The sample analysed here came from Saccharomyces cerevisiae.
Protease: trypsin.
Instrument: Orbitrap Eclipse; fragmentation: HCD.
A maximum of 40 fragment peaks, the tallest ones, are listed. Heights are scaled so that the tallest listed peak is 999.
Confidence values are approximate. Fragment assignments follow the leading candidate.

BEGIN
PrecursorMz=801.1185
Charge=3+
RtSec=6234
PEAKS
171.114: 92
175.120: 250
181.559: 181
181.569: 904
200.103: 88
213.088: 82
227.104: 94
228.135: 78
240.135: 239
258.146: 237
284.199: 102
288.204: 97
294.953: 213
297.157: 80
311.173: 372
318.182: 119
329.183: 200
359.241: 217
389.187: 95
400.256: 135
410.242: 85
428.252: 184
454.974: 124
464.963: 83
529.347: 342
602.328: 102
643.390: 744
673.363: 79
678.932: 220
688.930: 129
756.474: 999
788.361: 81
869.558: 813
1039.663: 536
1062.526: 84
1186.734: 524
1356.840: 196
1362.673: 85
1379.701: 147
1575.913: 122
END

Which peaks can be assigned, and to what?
{"175.12": "y1+", "288.20": "y2+", "359.24": "y3+", "529.35": "y5+", "643.39": "y6+", "756.47": "y7+", "869.56": "y8+", "1039.66": "y9+", "1186.73": "y10+", "1356.84": "y11+", "171.11": "b2+", "258.15": "b3+", "329.18": "b4+", "428.25": "b5+", "1362.67": "b13+", "240.14": "b3-H2O+", "311.17": "b4-H2O+", "410.24": "b5-H2O+", "400.26": "a5+", "200.10": "internal AQ", "228.14": "internal LN", "284.20": "internal K(+42.01)L", "318.18": "internal K(+42.01)F", "389.19": "internal SMK(+42.01)"}

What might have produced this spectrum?
- GLSAVAQAESMK(+42.01)FK(+42.01)LLNGLAIR (prob. 0.90)

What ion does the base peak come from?
m/z 756.474 corresponds to y7+, i.e. the last 7 residues (LNGLAIR), charge 1+.